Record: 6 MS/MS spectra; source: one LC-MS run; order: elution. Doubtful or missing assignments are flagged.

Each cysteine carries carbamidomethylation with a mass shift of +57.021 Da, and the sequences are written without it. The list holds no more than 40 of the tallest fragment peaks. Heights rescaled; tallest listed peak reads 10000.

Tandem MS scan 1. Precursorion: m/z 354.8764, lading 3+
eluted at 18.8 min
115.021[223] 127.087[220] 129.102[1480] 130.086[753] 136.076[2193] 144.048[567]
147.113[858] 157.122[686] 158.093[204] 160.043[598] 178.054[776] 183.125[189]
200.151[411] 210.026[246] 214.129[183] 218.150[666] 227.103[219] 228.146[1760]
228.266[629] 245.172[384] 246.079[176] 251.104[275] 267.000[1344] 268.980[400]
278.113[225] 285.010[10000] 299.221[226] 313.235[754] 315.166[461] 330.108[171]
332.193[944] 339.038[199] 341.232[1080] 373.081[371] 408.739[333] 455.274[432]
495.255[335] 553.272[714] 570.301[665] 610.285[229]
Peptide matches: unidentified

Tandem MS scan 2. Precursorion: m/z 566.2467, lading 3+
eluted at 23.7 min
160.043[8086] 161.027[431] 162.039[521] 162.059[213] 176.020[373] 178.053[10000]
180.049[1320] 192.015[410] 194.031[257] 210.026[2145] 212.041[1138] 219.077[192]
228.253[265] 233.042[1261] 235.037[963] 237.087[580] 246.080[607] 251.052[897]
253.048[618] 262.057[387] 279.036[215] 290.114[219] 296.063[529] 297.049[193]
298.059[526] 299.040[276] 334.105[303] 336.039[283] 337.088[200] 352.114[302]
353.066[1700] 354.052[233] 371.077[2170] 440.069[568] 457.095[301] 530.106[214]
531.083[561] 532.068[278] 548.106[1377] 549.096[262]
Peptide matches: unidentified

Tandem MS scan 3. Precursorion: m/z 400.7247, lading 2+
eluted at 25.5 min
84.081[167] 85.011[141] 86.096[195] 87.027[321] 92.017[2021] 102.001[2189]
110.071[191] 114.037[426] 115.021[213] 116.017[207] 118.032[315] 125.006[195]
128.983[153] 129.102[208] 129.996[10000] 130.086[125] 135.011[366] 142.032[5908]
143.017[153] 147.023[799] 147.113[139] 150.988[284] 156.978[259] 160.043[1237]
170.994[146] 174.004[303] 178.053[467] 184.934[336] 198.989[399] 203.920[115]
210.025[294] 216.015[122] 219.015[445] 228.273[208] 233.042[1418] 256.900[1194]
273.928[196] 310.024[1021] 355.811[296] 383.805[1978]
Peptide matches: not identified

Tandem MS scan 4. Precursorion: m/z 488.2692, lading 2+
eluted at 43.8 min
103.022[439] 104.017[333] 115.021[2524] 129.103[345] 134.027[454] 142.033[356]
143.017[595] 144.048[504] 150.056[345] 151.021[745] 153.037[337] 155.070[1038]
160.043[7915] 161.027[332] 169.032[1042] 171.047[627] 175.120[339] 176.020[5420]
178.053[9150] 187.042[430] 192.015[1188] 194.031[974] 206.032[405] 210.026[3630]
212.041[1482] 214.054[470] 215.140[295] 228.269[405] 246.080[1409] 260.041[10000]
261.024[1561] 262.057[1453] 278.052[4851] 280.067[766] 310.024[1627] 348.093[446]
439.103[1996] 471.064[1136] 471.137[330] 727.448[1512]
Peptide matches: no reliable match

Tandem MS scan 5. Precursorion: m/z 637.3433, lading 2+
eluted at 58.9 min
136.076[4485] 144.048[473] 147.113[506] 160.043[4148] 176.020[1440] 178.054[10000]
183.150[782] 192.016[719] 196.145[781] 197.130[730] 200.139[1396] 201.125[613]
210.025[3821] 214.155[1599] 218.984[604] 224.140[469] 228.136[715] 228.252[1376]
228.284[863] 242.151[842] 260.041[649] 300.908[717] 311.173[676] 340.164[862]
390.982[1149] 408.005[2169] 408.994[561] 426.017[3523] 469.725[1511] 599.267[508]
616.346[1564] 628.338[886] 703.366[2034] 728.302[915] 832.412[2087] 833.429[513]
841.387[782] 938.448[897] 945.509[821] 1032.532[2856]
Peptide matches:
- QLSIESPSVTGR	high, 90%
Marked peaks:
- 214.155: a2
- 224.140: b2-H2O
- 242.151: b2
- 311.173: b3-H2O
- 616.346: y6
- 628.338: precursor-H2O^2+
- 703.366: y7
- 832.412: y8
- 945.509: y9
- 1032.532: y10

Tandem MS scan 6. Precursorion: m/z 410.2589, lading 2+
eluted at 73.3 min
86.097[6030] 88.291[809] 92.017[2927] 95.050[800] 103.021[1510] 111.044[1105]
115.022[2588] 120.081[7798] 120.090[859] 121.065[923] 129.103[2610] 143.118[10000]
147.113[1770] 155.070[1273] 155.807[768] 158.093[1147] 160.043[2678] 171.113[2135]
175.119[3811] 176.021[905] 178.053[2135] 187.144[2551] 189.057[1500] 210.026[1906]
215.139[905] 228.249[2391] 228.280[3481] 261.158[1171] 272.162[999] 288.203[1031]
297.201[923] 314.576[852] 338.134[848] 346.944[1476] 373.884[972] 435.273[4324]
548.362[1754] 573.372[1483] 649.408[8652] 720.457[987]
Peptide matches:
- AVTIFIR	moderate, 75%
Marked peaks:
- 86.097: imm. L/I
- 120.081: imm. F
- 143.118: a2
- 158.093: y1-NH3
- 171.113: b2
- 175.119: y1
- 187.144: int TI-CO
- 215.139: int TI
- 261.158: int IF
- 272.162: b3
- 288.203: y2
- 435.273: y3
- 548.362: y4
- 649.408: y5

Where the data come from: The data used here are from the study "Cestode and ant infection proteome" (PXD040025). The origin of the sample is Temnothorax nylanderi. Protease used: trypsin. Which instrument and fragmentation? Q Exactive HF and HCD.